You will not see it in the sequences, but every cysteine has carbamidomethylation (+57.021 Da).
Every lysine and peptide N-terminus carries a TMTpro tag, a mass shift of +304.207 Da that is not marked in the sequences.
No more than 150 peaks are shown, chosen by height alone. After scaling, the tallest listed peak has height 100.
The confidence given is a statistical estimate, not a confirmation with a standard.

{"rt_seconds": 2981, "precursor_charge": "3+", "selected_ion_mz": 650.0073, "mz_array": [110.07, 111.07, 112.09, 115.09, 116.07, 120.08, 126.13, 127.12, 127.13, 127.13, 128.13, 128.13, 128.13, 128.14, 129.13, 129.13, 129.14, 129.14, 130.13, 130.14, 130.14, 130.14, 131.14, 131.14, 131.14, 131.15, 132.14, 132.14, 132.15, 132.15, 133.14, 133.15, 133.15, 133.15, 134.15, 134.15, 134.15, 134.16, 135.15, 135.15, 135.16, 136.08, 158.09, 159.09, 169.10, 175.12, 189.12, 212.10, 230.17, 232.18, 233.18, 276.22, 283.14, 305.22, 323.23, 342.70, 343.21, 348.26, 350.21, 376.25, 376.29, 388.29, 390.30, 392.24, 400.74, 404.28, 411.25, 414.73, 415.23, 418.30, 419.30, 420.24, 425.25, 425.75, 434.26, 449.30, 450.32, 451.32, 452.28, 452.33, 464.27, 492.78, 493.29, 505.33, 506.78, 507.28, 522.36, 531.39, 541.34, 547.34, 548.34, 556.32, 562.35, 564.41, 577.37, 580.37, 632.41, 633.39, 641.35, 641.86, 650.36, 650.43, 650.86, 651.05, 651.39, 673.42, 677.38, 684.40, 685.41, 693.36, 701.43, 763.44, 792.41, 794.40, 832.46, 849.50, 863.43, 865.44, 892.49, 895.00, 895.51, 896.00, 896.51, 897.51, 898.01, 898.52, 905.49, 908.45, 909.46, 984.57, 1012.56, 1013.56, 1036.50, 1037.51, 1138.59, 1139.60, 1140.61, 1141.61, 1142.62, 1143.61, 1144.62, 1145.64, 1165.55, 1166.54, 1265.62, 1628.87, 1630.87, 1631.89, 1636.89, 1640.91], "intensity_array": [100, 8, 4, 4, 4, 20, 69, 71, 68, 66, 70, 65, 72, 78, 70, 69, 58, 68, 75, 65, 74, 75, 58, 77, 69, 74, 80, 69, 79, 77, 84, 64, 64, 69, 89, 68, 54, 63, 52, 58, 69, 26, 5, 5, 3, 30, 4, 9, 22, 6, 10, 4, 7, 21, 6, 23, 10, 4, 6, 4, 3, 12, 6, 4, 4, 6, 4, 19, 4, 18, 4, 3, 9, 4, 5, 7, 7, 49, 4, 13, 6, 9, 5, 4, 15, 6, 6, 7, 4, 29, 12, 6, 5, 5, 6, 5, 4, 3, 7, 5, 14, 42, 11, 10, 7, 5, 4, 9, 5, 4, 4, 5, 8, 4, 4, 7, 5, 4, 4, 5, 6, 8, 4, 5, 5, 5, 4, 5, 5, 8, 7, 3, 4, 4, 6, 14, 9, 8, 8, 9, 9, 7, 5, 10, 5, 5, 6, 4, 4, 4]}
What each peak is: 175.12 -> y1 +R, 693.36 -> y5, 794.40 -> y6 +T, 908.45 -> y7 +N, 1036.50 -> y8 +Q, 1165.55 -> y9 +E, 418.30 -> b1 +I, 547.34 -> b2 +E, 684.40 -> b3 +H, 342.70 -> b3++, 158.09 -> y1-NH3, 390.30 -> a1, 110.07 -> imm. H, 112.09 -> imm. R-NH3, 120.08 -> imm. F, 305.22 -> intact tag, 126.13 -> tag reporter, 127.12 -> tag reporter, 127.13 -> tag reporter, 127.13 -> tag reporter, 128.13 -> tag reporter, 128.13 -> tag reporter, 128.13 -> tag reporter, 128.14 -> tag reporter, 129.13 -> tag reporter, 129.13 -> tag reporter, 129.14 -> tag reporter, 129.14 -> tag reporter, 130.13 -> tag reporter, 130.14 -> tag reporter, 130.14 -> tag reporter, 130.14 -> tag reporter, 131.14 -> tag reporter, 131.14 -> tag reporter, 131.14 -> tag reporter, 131.15 -> tag reporter, 132.14 -> tag reporter, 132.14 -> tag reporter, 132.15 -> tag reporter, 132.15 -> tag reporter, 133.14 -> tag reporter, 133.15 -> tag reporter, 133.15 -> tag reporter, 133.15 -> tag reporter, 134.15 -> tag reporter, 134.15 -> tag reporter, 134.15 -> tag reporter, 134.16 -> tag reporter, 135.15 -> tag reporter, 135.15 -> tag reporter, 135.16 -> tag reporter, 111.07 -> imm. H iso1, 343.21 -> b3++ iso1, 419.30 -> b1 iso1, 685.41 -> b3 iso1, 909.46 -> y7 iso1, 1037.51 -> y8 iso1
Suggested sequence: IEHVEQNTEEFLR (0.99)
Modifications: only the fixed ones; Molecular formula: C79[13C]7H135N21[15N]2O28; Matched intensity: 80%; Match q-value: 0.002; Order not fixed by the main ion series: E9-L12

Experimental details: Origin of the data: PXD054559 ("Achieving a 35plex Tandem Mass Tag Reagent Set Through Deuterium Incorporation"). Sample organism: Homo sapiens. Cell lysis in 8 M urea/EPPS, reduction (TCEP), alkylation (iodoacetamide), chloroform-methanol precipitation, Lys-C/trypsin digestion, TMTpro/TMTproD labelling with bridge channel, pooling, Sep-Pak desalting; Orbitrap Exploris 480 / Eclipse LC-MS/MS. Sample details: material: cells. Digestion enzyme: trypsin. Fragmentation technique: HCD.